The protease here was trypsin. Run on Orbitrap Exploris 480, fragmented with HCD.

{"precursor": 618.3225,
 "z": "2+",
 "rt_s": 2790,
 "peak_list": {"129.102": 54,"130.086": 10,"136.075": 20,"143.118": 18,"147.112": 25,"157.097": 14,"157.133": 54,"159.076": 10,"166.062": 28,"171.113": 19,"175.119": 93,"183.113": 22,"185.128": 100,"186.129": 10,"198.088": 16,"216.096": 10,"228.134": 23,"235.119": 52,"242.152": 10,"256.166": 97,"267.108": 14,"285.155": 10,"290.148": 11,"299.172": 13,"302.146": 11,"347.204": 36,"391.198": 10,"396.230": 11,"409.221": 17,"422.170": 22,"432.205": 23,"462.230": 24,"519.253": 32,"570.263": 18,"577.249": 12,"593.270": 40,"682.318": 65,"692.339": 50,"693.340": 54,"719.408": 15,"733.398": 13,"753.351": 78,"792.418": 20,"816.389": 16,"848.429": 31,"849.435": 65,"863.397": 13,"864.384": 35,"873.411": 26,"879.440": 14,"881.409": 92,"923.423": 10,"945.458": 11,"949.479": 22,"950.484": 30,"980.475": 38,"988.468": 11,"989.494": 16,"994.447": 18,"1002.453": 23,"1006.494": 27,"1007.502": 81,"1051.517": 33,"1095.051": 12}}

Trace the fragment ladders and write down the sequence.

From precursor m/z 618.3225 and charge 2+, the neutral mass comes to 1234.630 Da.

y ladder as read from the C-terminus, with water plus a proton (19.018) as the base:
y1 175.119: +156.101 = R
y3 347.204: +172.085 = perhaps A + T (order unknown)
y4 462.230: +115.026 = D
y5 519.253: +57.023 = G
y6 682.318: +163.065 = Y
y7 753.351: +71.033 = A
y8 881.409: +128.058 = Q
y9 980.475: +99.066 = V
y10 1051.517: +71.042 = A
Spacing between the final y ion and MH+: 184.12 = perhaps A + L/I (order unknown)

b fragments, read from the N-terminus, starting with one proton (1.007):
b2 185.128: +184.121 = perhaps A + L/I (order unknown)
b3 256.166: +71.038 = A

Putting the steps together: {184.121}AVQAYGD{172.085}R. This is not a full sequence.

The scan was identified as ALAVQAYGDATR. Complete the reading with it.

AL weighs 184.121, for the gap of 184.121.
AT weighs 172.085, for the gap of 172.085.
The peptide's calculated mass is 1234.631 Da.

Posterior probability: 99%
Identified fragments: immonium Y = 136.075, AV-CO internal = 143.118, a_2 = 157.133, AV internal = 171.113, y_1 = 175.119, b_2 = 185.128, VQ internal = 228.134, b_3 = 256.166, AVQ internal = 299.172, y_3 = 347.204, y_8-H2O 2+ = 432.205, y_4 = 462.230, y_5 = 519.253, y_6 = 682.318, y_7 = 753.351, y_8-H2O = 863.397, y_8-NH3 = 864.384, y_8 = 881.409, y_9 = 980.475, y_10 = 1051.517